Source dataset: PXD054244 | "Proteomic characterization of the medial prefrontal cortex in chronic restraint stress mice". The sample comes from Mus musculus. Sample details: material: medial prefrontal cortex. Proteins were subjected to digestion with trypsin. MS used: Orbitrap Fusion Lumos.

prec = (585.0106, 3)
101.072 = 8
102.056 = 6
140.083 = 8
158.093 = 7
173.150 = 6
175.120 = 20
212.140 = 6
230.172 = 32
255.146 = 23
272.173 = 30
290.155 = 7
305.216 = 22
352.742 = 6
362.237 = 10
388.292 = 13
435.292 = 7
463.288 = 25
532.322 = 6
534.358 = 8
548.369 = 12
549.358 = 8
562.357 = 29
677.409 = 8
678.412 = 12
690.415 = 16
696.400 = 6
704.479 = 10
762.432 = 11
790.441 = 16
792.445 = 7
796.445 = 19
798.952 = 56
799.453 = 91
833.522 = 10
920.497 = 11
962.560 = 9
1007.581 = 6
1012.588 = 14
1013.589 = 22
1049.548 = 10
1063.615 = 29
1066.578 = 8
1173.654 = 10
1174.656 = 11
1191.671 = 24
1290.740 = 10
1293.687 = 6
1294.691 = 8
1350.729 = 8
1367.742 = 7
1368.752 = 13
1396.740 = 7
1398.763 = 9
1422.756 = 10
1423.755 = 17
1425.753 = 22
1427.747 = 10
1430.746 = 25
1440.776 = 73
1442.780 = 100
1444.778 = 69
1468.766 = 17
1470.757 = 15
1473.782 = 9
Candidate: [TMTpro]-GTVQTEEK[TMTpro]PR (prob. 0.99)
Mods: a TMTpro tag on the N-terminus and a TMTpro tag on K8
Chemical formula: C63[13C]14H131N17[15N]4O24
Theoretical neutral mass: 1752.0027 Da
Precursor error: +4.1 ppm
Bonds covered: 9 of 9
Source protein: Microtubule-associated protein 4 (Map4, P27546)
Protein positions: 567-576
Organism: Mus musculus
Measured neutral mass: 1752.010 Da
Fragment ions: immonium Q at 101.072, immonium E at 102.056, y1-NH3 at 158.093, y1 at 175.120, y2-NH3 at 255.146, y2 at 272.173, intact tag at 305.216, y3²⁺ at 352.742, b1 at 362.237, a2 at 435.292, b2 at 463.288, a3 at 534.358, b3 at 562.357, b4 at 690.415, y9²⁺ at 696.400, y3 at 704.479, int TEEK[TMTpro] at 792.445, y4 at 833.522, b6 at 920.497, y5 at 962.560, b7 at 1049.548, y6 at 1063.615, y7-H2O at 1173.654, y7-NH3 at 1174.656, y7 at 1191.671, y8 at 1290.740